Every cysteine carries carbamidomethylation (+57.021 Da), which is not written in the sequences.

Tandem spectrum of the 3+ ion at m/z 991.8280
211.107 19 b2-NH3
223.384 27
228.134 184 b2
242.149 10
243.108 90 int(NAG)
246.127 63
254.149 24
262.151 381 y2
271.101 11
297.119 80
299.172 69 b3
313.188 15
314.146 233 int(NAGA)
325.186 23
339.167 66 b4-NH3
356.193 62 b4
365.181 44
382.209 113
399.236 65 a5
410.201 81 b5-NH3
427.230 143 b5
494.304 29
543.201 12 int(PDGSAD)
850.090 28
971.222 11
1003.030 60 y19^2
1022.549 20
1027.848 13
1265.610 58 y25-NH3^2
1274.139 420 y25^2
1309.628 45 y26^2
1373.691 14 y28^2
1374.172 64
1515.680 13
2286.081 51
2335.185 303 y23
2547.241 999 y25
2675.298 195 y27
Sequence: LNAGAPDGSADSMAALRSGLNELKSAVDSR (confidence 0.60)

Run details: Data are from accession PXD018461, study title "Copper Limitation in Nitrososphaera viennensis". Sample from Nitrososphaera viennensis EN76. Conditions of this sample: strain: EN76; material: cells; treatment: copper limitation (TETA chelator); time: 13 days; extract: TRIzol protein extract. Protein cleavage by trypsin. Source instrument: Q Exactive Plus. The software merged each recognised isotope cluster into one peak at charge 1.